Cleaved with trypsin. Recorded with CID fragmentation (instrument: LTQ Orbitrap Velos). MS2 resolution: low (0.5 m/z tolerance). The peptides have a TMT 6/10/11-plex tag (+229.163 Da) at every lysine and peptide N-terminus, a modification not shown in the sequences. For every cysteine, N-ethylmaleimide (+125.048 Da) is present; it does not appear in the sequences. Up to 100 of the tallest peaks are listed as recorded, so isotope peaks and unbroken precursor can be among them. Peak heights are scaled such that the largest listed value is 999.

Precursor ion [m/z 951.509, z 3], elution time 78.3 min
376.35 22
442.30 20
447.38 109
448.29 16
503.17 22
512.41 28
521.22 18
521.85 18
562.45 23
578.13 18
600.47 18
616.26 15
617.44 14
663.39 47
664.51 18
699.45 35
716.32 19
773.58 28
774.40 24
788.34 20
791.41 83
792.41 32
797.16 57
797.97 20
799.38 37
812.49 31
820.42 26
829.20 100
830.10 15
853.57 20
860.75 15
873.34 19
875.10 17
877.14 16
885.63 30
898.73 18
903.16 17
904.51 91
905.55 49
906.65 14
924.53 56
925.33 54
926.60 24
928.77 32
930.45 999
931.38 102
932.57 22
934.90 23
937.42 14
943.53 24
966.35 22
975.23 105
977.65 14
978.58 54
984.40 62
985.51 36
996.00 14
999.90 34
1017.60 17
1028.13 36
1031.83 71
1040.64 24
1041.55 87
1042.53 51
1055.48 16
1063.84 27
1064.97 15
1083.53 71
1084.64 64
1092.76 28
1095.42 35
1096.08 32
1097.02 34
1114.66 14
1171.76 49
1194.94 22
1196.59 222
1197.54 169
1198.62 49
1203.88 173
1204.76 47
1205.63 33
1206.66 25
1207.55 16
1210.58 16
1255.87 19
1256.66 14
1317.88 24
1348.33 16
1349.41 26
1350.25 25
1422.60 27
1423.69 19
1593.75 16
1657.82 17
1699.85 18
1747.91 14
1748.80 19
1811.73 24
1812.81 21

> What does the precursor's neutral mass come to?
With 1.00728 as the proton mass, (m/z − 1.00728) × 3 = 2851.505 Da.

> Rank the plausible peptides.
LVCEGQVLPEM(ox)EIHLQTDAK, 99%

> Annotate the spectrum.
{"1196.59": "b8", "1203.88": "b18(2+)", "1197.54": "b8 13C", "447.38": "y2", "975.23": "b14(2+)", "829.20": "y12(2+)", "904.51": "y6", "1041.55": "y7", "791.41": "y5", "1083.53": "b7", "984.40": "b6", "1042.53": "y7 13C", "905.55": "y6 13C", "663.39": "y4", "799.38": "b4", "985.51": "b6 13C", "792.41": "y5 13C", "885.63": "y13(2+)", "1422.60": "b10", "562.45": "y3", "934.90": "y14(2+)", "376.35": "y1", "442.30": "b2", "1423.69": "b10 13C", "664.51": "y4 13C", "448.29": "y2 13C"}